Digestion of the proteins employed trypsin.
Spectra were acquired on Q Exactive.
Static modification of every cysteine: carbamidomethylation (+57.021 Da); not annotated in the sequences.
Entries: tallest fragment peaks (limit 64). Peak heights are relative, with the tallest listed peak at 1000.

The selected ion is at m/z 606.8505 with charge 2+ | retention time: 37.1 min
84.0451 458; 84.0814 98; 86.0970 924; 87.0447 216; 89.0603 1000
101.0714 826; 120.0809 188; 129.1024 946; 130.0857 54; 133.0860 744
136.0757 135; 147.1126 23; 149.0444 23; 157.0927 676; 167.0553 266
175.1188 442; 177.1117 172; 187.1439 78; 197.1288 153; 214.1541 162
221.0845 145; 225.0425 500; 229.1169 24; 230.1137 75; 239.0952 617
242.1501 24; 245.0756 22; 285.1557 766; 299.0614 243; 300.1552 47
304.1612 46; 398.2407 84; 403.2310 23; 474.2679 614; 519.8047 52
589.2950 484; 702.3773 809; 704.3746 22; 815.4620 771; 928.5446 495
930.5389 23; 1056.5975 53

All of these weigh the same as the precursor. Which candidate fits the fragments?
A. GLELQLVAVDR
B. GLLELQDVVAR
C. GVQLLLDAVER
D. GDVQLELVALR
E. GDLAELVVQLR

Answer: C, GVQLLLDAVER. Matches among the b and y ions: 2 for A, 1 for B, 11 for C, 1 for D and 1 for E.

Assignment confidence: very high
Annotated peaks: 175.1188 = y1, 304.1612 = y2, 403.2310 = y3, 474.2679 = y4, 589.2950 = y5, 702.3773 = y6, 815.4620 = y7, 928.5446 = y8, 1056.5975 = y9, 285.1557 = b3, 398.2407 = b4, 519.8047 = y9-H2O²⁺, 129.1024 = a2, 214.1541 = int QL-CO, 229.1169 = int LD, 242.1501 = int QL, 300.1552 = int LDA, 84.0451 = Imm-E-H2O, 86.0970 = Imm-L/I, 101.0714 = Imm-Q